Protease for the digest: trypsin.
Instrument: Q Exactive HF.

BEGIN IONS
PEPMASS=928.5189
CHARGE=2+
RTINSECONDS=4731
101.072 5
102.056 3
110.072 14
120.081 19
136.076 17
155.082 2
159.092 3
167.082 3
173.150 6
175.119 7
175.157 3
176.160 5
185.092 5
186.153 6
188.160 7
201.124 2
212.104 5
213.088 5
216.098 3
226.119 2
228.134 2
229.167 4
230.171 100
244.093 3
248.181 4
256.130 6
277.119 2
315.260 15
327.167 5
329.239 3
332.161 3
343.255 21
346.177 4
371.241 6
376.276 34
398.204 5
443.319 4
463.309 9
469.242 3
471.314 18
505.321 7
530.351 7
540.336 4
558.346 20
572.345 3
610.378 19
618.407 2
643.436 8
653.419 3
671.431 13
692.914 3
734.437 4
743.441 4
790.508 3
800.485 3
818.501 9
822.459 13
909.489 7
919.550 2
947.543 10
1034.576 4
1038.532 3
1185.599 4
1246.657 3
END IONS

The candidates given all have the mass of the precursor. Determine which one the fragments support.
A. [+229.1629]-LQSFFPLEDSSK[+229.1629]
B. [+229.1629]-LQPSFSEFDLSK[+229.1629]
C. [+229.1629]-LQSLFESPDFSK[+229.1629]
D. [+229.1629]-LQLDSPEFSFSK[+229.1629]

Option: C; peptide: [+229.1629]-LQSLFESPDFSK[+229.1629]. Matched b and y fragment ions: 5 for A, 4 for B, 15 for C and 6 for D.

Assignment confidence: 0.99
Peaks accounted for: 376.276 y1 +K[+229.1629], 463.309 y2 +S, 610.378 y3 +F, 822.459 y5 +PD, 909.489 y6 +S, 1038.532 y7 +E, 1185.599 y8 +F, 343.255 b1 +[+229.1629]-L, 471.314 b2 +Q, 558.346 b3 +S, 671.431 b4 +L, 818.501 b5 +F, 947.543 b6 +E, 1034.576 b7 +S, 1246.657 b9 +PD, 540.336 b3-H2O, 653.419 b4-H2O, 800.485 b5-H2O, 315.260 a1, 443.319 a2, 530.351 a3, 643.436 a4, 790.508 a5, 919.550 a6, 167.082 SP-H2O internal, 185.092 SP internal, 201.124 SL internal, 213.088 PD internal, 216.098 QS internal, 277.119 FE internal, 101.072 Q immonium, 102.056 E immonium, 120.081 F immonium, 230.171 tag ion